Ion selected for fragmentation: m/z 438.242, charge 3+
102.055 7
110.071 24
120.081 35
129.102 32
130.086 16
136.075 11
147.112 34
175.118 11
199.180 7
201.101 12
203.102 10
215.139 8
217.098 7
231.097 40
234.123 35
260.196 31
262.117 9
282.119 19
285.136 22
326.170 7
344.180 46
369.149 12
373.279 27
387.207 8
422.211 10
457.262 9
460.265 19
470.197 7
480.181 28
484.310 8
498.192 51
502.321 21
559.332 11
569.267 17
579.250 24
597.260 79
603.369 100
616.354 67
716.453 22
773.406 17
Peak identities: 147.112 y1 +K | 260.196 y2 +L | 373.279 y3 +L | 502.321 y4 +E | 603.369 y5 +T | 716.453 y6 +I | 282.119 b3 +SGH | 369.149 b4 +S | 498.192 b5 +E | 597.260 b6 +V | 129.102 y1-H2O | 130.086 y1-NH3 | 484.310 y4-H2O | 480.181 b5-H2O | 579.250 b6-H2O | 470.197 a5 | 569.267 a6 | 203.102 internal-TE-CO | 215.139 internal-IT | 231.097 internal-TE | 326.170 internal-ITE-H2O | 344.180 internal-ITE | 457.262 internal-ITEL | 102.055 immonium E | 110.071 immonium H
Top hit: SGHSEVITELLK
Confidence in the match: confident
PTMs: none
Elemental formula: C57H97N15O20
Calculated monoisotopic mass: 1311.7034 Da
Backbone bonds with an ion: 9 of 11
Organism: Saccharomyces cerevisiae
Observed mass: 1311.704 Da
Residues whose order the peaks leave open: S1-H3

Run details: The sample material stems from Saccharomyces cerevisiae. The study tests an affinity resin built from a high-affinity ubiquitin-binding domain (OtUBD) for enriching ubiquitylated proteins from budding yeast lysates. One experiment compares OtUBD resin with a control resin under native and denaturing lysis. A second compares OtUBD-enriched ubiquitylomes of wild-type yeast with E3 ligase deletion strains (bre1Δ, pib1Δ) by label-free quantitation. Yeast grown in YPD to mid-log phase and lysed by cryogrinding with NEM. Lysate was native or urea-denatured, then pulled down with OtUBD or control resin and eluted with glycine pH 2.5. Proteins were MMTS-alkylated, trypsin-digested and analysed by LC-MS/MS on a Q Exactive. Sample conditions: material: whole cell lysate, affinity pulldown eluate; medium: YPD; time: mid-exponential phase. Proteolysis: trypsin. Spectrometer: Q Exactive.